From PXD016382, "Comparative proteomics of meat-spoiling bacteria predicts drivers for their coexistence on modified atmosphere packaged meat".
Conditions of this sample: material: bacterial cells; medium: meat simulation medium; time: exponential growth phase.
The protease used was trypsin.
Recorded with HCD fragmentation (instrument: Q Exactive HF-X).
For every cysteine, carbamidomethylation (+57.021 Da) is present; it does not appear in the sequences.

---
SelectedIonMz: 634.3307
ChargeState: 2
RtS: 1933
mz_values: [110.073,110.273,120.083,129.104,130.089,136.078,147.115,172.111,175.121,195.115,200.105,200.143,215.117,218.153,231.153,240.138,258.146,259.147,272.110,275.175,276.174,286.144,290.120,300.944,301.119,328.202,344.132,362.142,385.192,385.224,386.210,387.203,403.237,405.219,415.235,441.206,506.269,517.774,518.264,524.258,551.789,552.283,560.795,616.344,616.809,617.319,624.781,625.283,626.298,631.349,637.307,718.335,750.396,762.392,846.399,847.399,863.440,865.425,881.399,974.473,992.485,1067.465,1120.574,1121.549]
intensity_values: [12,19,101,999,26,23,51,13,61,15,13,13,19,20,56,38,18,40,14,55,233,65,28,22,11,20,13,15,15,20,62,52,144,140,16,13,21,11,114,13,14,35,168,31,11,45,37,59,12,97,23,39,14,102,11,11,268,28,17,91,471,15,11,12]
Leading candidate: FKETMIDQGAK (confidence 99%)
Mods: none; Formula: C55H90N14O18S; Explained intensity: 81%; Cleavages seen: 10 of 10; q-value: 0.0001; Source protein: Transketolase (tkt, A0AAW8R8E8); Position in protein: 295-305; Order not shown by the fragments: none
Ions assigned: 120.083: Imm-F | 129.104: y1-H2O+ | 130.089: y1-NH3+ | 147.115: y1+ | 200.143: y2-H2O+ | 218.153: y2+ | 258.146: y3-NH3+ | 259.147: b2-NH3+ | 275.175: y3+ | 276.174: b2+ | 301.119: internal DQG | 344.132: internal ETM-H2O | 362.142: internal ETM | 385.224: y4-H2O+ | 386.210: y4-NH3+ | 403.237: y4+ | 405.219: b3+ | 506.269: b4+ | 518.264: y5+ | 551.789: y10-H2O++ | 552.283: y10-NH3++ | 560.795: y10++ | 631.349: y6+ | 637.307: b5+ | 750.396: b6+ | 762.392: y7+ | 863.440: y8+ | 865.425: b7+ | 974.473: y9-H2O+ | 992.485: y9+ | 1120.574: y10+ | 1121.549: b10+